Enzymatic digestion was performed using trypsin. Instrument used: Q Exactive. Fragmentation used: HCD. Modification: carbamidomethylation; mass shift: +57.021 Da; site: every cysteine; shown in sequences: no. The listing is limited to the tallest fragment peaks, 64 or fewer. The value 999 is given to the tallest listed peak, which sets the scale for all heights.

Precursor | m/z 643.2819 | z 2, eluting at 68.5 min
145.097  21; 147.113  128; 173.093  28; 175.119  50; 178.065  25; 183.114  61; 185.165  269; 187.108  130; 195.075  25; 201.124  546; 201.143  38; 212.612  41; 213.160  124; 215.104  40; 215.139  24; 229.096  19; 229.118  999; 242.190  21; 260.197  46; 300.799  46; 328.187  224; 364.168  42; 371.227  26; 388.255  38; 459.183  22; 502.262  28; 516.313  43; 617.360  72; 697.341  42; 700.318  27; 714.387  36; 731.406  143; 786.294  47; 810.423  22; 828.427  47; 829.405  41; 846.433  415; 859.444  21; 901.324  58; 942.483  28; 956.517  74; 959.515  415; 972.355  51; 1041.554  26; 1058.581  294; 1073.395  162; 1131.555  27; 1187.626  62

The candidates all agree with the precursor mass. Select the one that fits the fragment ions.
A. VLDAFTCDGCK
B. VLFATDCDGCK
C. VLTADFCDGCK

VLTADFCDGCK (C).

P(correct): 99%
Fragment ions:
a2 185.165
y9 1073.395
y1 147.113
b2 213.160
y7 901.324
y8 972.355
y6 786.294
y3 364.168
Another precursor seems to contribute: VEVLDNTQQLK (2+, m/z 643.85): b2 229.118, y2 260.197, b3 328.187, y3 388.255, y4 516.313, y5 617.360, y6 731.406, y7 846.433, y8 959.515, y9 1058.581, y10 1187.626